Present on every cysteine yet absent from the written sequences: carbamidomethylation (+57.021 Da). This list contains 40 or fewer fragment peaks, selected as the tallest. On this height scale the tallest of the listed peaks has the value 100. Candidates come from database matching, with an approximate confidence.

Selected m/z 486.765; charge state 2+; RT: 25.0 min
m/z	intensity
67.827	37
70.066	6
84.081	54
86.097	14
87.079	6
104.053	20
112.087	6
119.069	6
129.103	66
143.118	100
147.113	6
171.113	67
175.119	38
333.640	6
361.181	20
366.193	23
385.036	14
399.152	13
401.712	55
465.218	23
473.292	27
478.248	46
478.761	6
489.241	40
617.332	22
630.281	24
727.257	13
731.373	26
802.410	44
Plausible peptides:
* GLANKQGER	0.99
Matched intensity: 67%
Backbone bonds with an ion: 6 of 8
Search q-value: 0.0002
Organism: Pseudomonas putida
Neutral mass: 971.515 Da
Annotation:
m/z 84.081: Imm-K-NH3
m/z 86.097: Imm-L/I
m/z 112.087: Imm-R-NH3
m/z 143.118: a2
m/z 171.113: b2
m/z 175.119: y1
m/z 361.181: y3
m/z 366.193: y6++
m/z 401.712: y7++
m/z 478.248: prec-NH3++
m/z 489.241: y4
m/z 617.332: y5
m/z 731.373: y6
m/z 802.410: y7

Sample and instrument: The sample under study is from Pseudomonas putida KT2440. Sample details: strain: PaW85 (KT2440 isogenic); material: whole cells; genotype: truA deletion; medium: M9 glucose + casamino acids; time: mid-log phase. Protein cleavage by trypsin. Spectra from LTQ Orbitrap XL.